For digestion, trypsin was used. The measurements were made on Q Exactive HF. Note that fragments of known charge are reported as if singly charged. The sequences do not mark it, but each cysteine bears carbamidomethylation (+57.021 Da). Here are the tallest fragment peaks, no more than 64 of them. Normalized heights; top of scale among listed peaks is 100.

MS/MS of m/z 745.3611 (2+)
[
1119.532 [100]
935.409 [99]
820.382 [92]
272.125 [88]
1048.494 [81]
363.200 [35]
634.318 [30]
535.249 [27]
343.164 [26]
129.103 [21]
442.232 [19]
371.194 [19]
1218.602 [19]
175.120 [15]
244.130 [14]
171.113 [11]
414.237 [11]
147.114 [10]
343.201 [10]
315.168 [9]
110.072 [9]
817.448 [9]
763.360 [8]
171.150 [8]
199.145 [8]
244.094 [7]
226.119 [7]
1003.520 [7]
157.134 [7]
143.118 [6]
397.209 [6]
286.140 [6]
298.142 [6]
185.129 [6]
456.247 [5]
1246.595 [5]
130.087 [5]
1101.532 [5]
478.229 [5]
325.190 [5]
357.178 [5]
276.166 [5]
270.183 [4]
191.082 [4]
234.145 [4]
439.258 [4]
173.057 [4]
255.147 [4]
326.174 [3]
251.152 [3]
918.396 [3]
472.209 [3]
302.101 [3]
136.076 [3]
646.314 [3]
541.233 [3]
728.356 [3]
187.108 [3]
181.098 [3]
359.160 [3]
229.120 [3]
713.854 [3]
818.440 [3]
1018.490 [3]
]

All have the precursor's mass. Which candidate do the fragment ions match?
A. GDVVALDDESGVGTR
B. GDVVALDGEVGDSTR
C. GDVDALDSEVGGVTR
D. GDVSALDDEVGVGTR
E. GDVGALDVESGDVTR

Choice B, GDVVALDGEVGDSTR. b and y ions matched to peaks: 11 for A, 16 for B, 5 for C, 6 for D and 7 for E.

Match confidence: 99%
Fragment assignments:
143.12  int VA-CO
157.13  int AL-CO
171.11  int VA
171.15  int VV-CO
173.06  b2
175.12  y1
185.13  int AL
199.15  int VV
229.12  int LD
244.13  a3
270.18  int VVA
272.13  b3
276.17  y2
286.14  int LDG
302.10  int DGE
343.16  int GEVG
343.20  a4
357.18  int ALDG
359.16  int VGDS
363.20  y3
371.19  b4
414.24  a5
442.23  b5
478.23  y4
535.25  y5
634.32  y6
763.36  y7
820.38  y8
935.41  y9
1048.49  y10
1119.53  y11
1218.60  y12